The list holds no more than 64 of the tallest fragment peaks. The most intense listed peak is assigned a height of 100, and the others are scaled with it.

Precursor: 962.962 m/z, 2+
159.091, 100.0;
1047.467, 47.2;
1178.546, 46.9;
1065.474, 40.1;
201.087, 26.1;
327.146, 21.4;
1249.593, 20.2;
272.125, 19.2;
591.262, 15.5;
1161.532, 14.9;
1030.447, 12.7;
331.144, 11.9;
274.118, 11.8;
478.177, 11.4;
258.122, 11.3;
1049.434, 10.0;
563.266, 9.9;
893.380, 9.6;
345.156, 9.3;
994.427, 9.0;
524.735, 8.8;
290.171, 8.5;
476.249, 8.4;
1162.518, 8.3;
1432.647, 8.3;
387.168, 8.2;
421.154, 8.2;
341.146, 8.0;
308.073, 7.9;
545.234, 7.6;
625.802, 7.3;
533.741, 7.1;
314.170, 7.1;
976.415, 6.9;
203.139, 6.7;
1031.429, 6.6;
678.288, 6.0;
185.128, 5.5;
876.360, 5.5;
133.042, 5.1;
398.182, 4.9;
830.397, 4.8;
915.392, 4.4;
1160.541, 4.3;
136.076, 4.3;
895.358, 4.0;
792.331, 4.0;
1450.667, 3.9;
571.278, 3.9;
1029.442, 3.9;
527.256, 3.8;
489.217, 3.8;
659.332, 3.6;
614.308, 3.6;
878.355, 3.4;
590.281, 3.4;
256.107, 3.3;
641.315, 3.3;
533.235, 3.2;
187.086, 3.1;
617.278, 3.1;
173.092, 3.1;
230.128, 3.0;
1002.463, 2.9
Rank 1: AVC[Carbamidomethyl]M[Oxidation]LSNTTAIAEAWSAL (high, 99%)
Mods: carbamidomethylation on C3 and oxidation on M4; Molecular formula: C82H133N21O28S2; Calculated mass: 1923.9070 Da; Matched intensity: 79%; Backbone bonds with an ion: 13 of 17; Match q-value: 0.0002; From protein: Tubulin alpha chain (SMACR_08161, A0A8S8ZBB6); Precursor neutral mass: 1923.909 Da; Peptide ends: one end was not made by the enzyme; Order not fixed by the main ion series: A1-C3, E13-A14, A17-L18
Peaks accounted for: 203.139: y2; 290.171: y3; 476.249: y4; 331.144: b3; 478.177: b4; 591.262: b5; 678.288: b6; 792.331: b7; 893.380: b8; 994.427: b9; 1065.474: b10; 1178.546: b11; 1249.593: b12; 185.128: y2-H2O; 876.360: b8-NH3; 976.415: b9-H2O; 1047.467: b10-H2O; 1160.541: b11-H2O; 1161.532: b11-NH3; 1432.647: b14-NH3; 563.266: a5; 173.092: internal TA; 201.087: internal AE; 230.128: internal AW-CO; 256.107: internal WS-H2O; 258.122: internal AW; 272.125: internal AEA; 274.118: internal WS; 308.073: internal C[Carbamidomethyl]M[Oxidation]; 314.170: internal IAE; 327.146: internal AWS-H2O; 345.156: internal AWS; 387.168: internal EAW; 421.154: internal C[Carbamidomethyl]M[Oxidation]L; 133.042: imm C(cam); 159.091: imm W

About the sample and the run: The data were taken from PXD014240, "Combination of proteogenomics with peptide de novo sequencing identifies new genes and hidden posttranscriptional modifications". Sample source (organism): Sordaria macrospora. Conditions of this sample: strain: R19027 (wild type); genotype: wild type; genome: PRJNA391581; material: mycelium; time: 7 days; medium: BMM liquid medium; method: trypsin digestion, pH 8. Protease used: trypsin.